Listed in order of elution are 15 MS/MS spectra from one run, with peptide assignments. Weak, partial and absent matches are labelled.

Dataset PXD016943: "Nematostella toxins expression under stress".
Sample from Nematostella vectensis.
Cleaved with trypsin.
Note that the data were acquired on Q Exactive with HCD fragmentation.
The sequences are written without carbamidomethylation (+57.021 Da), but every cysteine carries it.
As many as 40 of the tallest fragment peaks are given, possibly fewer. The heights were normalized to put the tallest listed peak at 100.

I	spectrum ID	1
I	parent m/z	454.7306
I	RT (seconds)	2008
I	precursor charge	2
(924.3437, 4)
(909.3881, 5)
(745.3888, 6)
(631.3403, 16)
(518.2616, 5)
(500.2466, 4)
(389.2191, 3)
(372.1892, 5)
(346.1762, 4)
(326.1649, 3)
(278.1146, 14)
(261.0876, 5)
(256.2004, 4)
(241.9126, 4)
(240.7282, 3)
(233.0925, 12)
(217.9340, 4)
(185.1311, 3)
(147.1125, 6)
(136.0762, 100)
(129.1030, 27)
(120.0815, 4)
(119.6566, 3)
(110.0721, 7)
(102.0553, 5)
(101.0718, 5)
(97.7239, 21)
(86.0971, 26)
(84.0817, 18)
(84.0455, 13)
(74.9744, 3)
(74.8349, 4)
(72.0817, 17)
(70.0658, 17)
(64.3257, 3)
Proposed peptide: YNLEQNK, probability 99%
Mods: none; Calculated monoisotopic mass: 907.4399 Da; Precursor error: +7.4 ppm; Share of listed intensity explained: 67%
Annotated peaks:
y1: 147.1125
y3: 389.2191
y4: 518.2616
y5: 631.3403
y6: 745.3888
b2: 278.1146
y1-18: 129.1030
y3-17: 372.1892
y4-18: 500.2466
b2-17: 261.0876
immonium E-18: 84.0455
immonium K-17: 84.0817
immonium L/I: 86.0971
immonium Q: 101.0718
immonium E: 102.0553
immonium Y: 136.0762

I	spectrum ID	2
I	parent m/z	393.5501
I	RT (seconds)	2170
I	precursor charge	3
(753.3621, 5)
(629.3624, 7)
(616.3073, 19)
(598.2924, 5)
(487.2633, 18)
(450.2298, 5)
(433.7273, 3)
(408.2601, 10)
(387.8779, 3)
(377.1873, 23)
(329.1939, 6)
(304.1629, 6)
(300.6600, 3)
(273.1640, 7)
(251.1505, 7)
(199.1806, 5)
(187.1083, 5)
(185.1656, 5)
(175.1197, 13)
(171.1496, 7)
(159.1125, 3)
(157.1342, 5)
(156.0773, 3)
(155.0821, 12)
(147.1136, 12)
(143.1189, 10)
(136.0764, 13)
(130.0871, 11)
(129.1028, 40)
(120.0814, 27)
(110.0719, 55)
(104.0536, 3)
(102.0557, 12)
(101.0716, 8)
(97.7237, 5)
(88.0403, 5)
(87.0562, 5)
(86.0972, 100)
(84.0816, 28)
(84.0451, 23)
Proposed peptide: QALLHEGTGPR, probability 99%
Mods: none; Calculated monoisotopic mass: 1177.6204 Da; Precursor error: +6.9 ppm; Share of listed intensity explained: 61%
Annotated peaks:
y1: 175.1197
y3: 329.1939
y5: 487.2633
y6: 616.3073
y7: 753.3621
y7^2: 377.1873
y8^2: 433.7273
y6-18: 598.2924
b4-18: 408.2601
b5-18^2: 273.1640
a1: 101.0716
precursor-17^3: 387.8779
int(GP): 155.0821
int(LH): 251.1505
immonium E-18: 84.0451
immonium L/I: 86.0972
immonium E: 102.0557
immonium H: 110.0719

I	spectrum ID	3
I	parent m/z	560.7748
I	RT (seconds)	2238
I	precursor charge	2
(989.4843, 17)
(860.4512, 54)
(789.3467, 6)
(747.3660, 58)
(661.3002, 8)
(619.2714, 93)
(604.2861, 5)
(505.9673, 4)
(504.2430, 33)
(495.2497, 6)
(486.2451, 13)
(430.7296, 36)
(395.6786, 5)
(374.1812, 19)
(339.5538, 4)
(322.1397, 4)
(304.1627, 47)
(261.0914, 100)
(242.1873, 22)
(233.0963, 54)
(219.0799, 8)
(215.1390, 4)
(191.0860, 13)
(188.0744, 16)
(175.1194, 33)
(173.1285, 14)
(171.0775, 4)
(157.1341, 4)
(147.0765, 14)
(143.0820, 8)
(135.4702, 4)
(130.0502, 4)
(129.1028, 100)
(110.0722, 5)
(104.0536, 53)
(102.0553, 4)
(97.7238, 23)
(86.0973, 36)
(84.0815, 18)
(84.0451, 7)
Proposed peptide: MELKDAEER, probability 99%
Mods: none; Calculated monoisotopic mass: 1119.5230 Da; Precursor error: +10.7 ppm; Share of listed intensity explained: 72%
Annotated peaks:
y1: 175.1194
y2: 304.1627
y4: 504.2430
y5: 619.2714
y6: 747.3660
y7: 860.4512
y7^2: 430.7296
y8: 989.4843
y8^2: 495.2497
b2: 261.0914
y8-18^2: 486.2451
a2: 233.0963
int(LK): 242.1873
immonium E-18: 84.0451
immonium K-17: 84.0815
immonium L/I: 86.0973
immonium E: 102.0553
immonium M: 104.0536

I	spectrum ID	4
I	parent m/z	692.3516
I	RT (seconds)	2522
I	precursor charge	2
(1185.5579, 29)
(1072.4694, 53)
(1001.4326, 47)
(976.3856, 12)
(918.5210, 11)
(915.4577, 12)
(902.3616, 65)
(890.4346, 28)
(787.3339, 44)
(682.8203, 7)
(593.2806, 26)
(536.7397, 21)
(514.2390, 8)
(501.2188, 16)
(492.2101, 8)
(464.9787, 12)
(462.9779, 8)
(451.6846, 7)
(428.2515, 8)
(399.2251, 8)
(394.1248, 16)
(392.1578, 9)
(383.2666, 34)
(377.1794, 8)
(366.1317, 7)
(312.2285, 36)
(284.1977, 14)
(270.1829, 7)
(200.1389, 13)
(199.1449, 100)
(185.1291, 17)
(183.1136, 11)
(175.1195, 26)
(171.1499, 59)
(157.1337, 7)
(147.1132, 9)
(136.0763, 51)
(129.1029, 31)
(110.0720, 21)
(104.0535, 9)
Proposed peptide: VVIAVDGSEHSDR, probability 99%
Mods: none; Calculated monoisotopic mass: 1382.6790 Da; Precursor error: +7.0 ppm; Share of listed intensity explained: 71%
Annotated peaks:
y1: 175.1195
y3: 377.1794
y4: 514.2390
y7: 787.3339
y8: 902.3616
y8^2: 451.6846
y9: 1001.4326
y9^2: 501.2188
y10: 1072.4694
y10^2: 536.7397
y11: 1185.5579
y11^2: 593.2806
b2: 199.1449
b3: 312.2285
b4: 383.2666
y9-18^2: 492.2101
a2: 171.1499
int(IA-28): 157.1337
int(IA): 185.1291
int(VIA): 284.1977
int(IAVD): 399.2251
immonium H: 110.0720

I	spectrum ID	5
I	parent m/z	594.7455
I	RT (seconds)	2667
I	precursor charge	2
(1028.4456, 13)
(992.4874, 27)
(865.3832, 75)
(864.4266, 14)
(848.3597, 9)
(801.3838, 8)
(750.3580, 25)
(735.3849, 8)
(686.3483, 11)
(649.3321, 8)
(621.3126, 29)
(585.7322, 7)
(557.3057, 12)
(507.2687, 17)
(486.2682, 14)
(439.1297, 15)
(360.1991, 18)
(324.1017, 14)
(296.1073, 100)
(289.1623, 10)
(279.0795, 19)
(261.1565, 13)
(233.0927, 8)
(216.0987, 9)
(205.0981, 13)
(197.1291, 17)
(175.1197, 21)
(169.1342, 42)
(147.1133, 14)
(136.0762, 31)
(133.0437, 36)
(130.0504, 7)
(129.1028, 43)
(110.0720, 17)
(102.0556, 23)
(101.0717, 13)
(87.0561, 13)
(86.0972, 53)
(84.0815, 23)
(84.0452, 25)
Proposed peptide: CYDENFANR, probability 99%
Mods: only the fixed ones; Calculated monoisotopic mass: 1187.4666 Da; Precursor error: +8.3 ppm; Share of listed intensity explained: 55%
Annotated peaks:
y1: 175.1197
y2: 289.1623
y3: 360.1991
y4: 507.2687
y5: 621.3126
y6: 750.3580
y7: 865.3832
y8: 1028.4456
b2: 324.1017
b3: 439.1297
y7-17: 848.3597
a1: 133.0437
a2: 296.1073
precursor-18^2: 585.7322
immonium E-18: 84.0452
immonium N: 87.0561
immonium E: 102.0556
immonium Y: 136.0762

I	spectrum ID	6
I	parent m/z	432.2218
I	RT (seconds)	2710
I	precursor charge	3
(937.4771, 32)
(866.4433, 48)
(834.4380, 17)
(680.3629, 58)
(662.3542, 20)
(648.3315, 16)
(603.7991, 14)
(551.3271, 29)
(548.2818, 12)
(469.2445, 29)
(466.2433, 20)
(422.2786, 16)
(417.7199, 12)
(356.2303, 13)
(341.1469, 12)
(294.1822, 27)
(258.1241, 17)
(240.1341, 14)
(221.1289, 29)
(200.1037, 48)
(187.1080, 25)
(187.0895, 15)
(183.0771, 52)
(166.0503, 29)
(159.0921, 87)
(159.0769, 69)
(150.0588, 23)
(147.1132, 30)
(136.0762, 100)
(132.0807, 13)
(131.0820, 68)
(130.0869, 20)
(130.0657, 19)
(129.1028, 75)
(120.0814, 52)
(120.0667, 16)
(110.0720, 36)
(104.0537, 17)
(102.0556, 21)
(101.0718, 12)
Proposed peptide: AQSAAWEEKFK, probability 99%
Mods: none; Calculated monoisotopic mass: 1293.6354 Da; Precursor error: +6.3 ppm; Share of listed intensity explained: 65%
Annotated peaks:
y1: 147.1132
y2: 294.1822
y3: 422.2786
y5: 680.3629
y6: 866.4433
y7: 937.4771
y7^2: 469.2445
y9^2: 548.2818
b2: 200.1037
y1-18: 129.1028
y1-17: 130.0869
y5-18: 662.3542
y10-17^2: 603.7991
b2-17: 183.0771
b4-17: 341.1469
int(SA-28): 131.0820
int(SA): 159.0769
int(AW): 258.1241
immonium Q: 101.0718
immonium E: 102.0556
immonium F: 120.0814
immonium W: 159.0921

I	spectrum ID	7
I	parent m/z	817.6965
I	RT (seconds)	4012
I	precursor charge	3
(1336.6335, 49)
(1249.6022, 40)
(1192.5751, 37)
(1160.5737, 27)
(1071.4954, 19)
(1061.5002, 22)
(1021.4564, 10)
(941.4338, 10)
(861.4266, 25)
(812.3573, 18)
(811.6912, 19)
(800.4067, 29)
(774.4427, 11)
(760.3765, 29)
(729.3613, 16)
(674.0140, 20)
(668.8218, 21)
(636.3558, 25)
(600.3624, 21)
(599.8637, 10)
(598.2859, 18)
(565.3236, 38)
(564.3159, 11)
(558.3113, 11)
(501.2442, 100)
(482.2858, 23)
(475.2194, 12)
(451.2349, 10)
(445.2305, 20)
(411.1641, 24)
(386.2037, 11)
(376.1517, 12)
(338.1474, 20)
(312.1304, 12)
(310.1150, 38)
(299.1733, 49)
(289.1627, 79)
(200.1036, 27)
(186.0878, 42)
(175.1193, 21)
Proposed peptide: DGHTSDMNPDRVNAPDLDPDNR, probability 90%
Mods: none; Calculated monoisotopic mass: 2450.0517 Da; Precursor error: +6.5 ppm; Share of listed intensity explained: 32%
Annotated peaks:
y1: 175.1193
y2: 289.1627
y4: 501.2442
y6: 729.3613
y8: 941.4338
y19^2: 1071.4954
b3: 310.1150
b4: 411.1641
precursor-18^3: 811.6912

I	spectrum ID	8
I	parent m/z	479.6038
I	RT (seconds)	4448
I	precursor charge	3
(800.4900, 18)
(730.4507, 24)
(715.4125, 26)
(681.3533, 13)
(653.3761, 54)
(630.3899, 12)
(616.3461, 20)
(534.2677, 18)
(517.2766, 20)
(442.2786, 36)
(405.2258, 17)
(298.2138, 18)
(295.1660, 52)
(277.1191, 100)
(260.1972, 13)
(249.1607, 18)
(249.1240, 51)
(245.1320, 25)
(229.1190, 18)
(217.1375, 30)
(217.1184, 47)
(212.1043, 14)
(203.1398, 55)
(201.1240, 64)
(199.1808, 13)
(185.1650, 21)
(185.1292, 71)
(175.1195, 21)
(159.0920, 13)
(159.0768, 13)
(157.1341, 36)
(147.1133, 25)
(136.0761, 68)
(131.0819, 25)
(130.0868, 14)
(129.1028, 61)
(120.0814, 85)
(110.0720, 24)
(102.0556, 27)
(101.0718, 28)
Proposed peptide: QTEALLQPNPGIR, probability 90%
Mods: none; Calculated monoisotopic mass: 1435.7783 Da; Precursor error: +7.8 ppm; Share of listed intensity explained: 14%
Annotated peaks:
y1: 175.1195
y4: 442.2786
y6: 653.3761
b2-18: 212.1043
a1: 101.0718
immonium E: 102.0556

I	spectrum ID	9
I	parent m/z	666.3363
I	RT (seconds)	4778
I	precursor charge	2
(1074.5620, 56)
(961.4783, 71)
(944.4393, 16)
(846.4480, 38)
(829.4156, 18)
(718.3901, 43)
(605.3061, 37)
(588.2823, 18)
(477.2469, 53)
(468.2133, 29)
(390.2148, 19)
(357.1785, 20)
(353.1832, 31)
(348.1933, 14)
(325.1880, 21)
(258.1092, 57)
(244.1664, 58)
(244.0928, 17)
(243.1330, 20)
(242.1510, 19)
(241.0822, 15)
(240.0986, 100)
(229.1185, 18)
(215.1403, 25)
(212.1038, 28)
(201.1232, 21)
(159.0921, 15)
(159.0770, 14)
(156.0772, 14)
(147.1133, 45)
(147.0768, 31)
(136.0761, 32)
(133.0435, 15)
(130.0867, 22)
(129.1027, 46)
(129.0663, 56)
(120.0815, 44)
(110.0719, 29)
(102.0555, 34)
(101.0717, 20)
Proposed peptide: EQLDQLQSGWK, probability 99%
Mods: none; Calculated monoisotopic mass: 1330.6517 Da; Precursor error: +4.7 ppm; Share of listed intensity explained: 67%
Annotated peaks:
y1: 147.1133
y3: 390.2148
y4: 477.2469
y5: 605.3061
y6: 718.3901
y7: 846.4480
y8: 961.4783
y9: 1074.5620
b2: 258.1092
y1-18: 129.1027
y1-17: 130.0867
y5-17: 588.2823
y7-17: 829.4156
b2-18: 240.0986
b2-17: 241.0822
b3-18: 353.1832
b4-18: 468.2133
a1: 102.0555
int(LD-28): 201.1232
int(LD): 229.1185
int(QL): 242.1510
int(DQ): 244.0928
int(QLD): 357.1785
immonium Q: 101.0717
immonium W: 159.0921

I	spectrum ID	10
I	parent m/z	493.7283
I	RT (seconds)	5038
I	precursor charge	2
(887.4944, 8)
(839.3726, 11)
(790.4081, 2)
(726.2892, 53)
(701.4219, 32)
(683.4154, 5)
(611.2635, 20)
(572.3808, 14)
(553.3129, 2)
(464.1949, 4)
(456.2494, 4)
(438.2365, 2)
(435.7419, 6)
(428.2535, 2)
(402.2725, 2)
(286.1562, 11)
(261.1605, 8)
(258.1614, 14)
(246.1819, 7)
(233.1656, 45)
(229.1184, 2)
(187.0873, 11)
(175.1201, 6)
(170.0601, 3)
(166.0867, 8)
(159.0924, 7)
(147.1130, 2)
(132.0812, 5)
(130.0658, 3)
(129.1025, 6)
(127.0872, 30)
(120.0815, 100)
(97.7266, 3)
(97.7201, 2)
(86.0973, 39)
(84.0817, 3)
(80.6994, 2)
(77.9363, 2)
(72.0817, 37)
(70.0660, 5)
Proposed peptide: FLDFCER, probability 98%
Mods: only the fixed ones; Calculated monoisotopic mass: 985.4328 Da; Precursor error: +9.4 ppm; Share of listed intensity explained: 57%
Annotated peaks:
y1: 175.1201
y3: 464.1949
y4: 611.2635
y5: 726.2892
y6: 839.3726
b2: 261.1605
y2-18: 286.1562
a2: 233.1656
int(LD): 229.1184
immonium L/I: 86.0973
immonium F: 120.0815

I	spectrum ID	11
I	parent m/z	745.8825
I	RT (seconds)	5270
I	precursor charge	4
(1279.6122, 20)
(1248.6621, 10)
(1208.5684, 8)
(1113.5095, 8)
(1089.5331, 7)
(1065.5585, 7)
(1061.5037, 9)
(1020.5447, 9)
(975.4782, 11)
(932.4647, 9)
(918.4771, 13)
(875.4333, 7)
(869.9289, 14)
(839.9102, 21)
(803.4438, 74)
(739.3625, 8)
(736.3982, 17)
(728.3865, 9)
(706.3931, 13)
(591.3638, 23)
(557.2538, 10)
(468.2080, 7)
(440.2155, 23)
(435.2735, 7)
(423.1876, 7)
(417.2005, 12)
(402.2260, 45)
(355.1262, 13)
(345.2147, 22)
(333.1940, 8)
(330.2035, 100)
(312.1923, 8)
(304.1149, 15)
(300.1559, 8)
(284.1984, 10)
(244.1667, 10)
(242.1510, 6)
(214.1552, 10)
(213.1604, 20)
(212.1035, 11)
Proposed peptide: LADKHTSDMNPEKVTAPNLDPDGVFIR, probability 90%
Mods: none; Calculated monoisotopic mass: 2979.4760 Da; Precursor error: +8.3 ppm; Share of listed intensity explained: 42%
Annotated peaks:
y3: 435.2735
y5: 591.3638
y6: 706.3931
y7: 803.4438
y7^2: 402.2260
y8: 918.4771
b3: 300.1559
b10: 1113.5095
b10^2: 557.2538
b16^2: 869.9289
b18^2: 975.4782
b20^2: 1089.5331
int(TSD): 304.1149
int(PNLD): 440.2155

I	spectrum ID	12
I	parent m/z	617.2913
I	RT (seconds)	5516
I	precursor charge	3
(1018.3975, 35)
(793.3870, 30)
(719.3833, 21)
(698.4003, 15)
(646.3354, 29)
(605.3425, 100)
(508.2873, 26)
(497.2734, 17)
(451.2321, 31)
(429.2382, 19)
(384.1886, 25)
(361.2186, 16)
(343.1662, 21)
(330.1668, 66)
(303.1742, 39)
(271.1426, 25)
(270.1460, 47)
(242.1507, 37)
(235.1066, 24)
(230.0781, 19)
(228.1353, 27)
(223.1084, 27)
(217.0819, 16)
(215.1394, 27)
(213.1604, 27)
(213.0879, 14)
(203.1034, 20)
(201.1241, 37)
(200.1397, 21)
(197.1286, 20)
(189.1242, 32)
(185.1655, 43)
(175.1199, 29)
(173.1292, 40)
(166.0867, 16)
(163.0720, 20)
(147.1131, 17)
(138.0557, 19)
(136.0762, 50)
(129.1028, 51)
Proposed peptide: FLHCTEDDLNPFVSR, probability 90%
Mods: only the fixed ones; Calculated monoisotopic mass: 1848.8465 Da; Precursor error: +3.0 ppm; Share of listed intensity explained: 22%
Annotated peaks:
y1: 175.1199
y3: 361.2186
y4: 508.2873
y5: 605.3425
y5^2: 303.1742
y6: 719.3833
b8: 1018.3975

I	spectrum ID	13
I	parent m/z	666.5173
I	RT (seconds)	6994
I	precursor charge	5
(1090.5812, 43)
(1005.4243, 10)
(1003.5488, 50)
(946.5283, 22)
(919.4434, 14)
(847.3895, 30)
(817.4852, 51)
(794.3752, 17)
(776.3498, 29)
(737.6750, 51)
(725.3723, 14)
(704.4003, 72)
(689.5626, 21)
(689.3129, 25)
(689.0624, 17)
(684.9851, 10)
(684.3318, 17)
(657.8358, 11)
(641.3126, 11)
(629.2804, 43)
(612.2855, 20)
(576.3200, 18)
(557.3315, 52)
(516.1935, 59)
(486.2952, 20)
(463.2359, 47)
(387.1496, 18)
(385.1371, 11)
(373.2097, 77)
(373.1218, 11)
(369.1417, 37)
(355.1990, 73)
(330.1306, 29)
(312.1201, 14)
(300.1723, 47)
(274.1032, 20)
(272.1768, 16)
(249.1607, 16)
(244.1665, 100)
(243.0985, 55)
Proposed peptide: IWYIPDCGLCEDLNREDFIGHLQGHDR, probability 90%
Mods: only the fixed ones; Calculated monoisotopic mass: 3327.5190 Da; Precursor error: +9.3 ppm; Share of listed intensity explained: 22%
Annotated peaks:
y5: 612.2855
y6: 725.3723
y8: 919.4434
y16^3: 641.3126
y17^3: 684.3318
y18^3: 737.6750
y20^3: 794.3752
b2: 300.1723
b3: 463.2359
b4: 576.3200
a2: 272.1768
int(PDC): 373.1218

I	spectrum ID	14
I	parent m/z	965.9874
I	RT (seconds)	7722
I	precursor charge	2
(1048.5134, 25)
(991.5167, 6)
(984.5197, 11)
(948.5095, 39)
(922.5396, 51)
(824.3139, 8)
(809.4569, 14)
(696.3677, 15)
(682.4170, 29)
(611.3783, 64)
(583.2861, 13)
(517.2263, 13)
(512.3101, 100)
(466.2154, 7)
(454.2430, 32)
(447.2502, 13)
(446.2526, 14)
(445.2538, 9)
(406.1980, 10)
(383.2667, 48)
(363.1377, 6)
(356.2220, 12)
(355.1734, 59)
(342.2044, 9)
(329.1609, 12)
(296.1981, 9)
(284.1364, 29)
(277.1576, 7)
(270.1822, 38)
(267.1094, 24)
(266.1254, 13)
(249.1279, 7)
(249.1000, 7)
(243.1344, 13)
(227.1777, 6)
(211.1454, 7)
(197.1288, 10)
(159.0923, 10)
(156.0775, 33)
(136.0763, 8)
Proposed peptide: APLMDELLPGLTVDGM(+15.99)SR, probability 60%
Annotated peaks:
y4: 466.2154
y10: 1048.5134

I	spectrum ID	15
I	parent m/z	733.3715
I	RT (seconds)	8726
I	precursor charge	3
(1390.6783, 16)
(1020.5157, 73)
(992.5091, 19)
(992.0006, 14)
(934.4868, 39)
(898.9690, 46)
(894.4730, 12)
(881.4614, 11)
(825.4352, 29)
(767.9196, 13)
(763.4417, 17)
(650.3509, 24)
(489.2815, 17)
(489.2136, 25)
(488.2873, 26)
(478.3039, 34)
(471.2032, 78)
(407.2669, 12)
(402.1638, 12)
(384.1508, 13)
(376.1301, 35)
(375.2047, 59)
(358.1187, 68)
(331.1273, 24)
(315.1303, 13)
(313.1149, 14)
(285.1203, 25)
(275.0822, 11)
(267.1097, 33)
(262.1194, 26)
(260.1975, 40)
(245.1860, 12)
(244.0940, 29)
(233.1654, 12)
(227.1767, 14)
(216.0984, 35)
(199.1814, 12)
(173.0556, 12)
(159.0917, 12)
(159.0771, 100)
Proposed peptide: SAGDAFDLERLEMLGDAFLK, probability 99%
Mods: none; Calculated monoisotopic mass: 2197.0725 Da; Precursor error: +9.2 ppm; Share of listed intensity explained: 56%
Annotated peaks:
y2: 260.1975
y3: 407.2669
y4: 478.3039
y6: 650.3509
y7: 763.4417
y8: 894.4730
y13^2: 767.9196
y14^2: 825.4352
y15^2: 898.9690
y16^2: 934.4868
y17^2: 992.0006
y18^2: 1020.5157
b2: 159.0771
b3: 216.0984
b4: 331.1273
b5: 402.1638
b4-18: 313.1149
b5-18: 384.1508
int(GD): 173.0556
int(AGD): 244.0940
int(AGDA): 315.1303
y17^2 M+1: 992.5091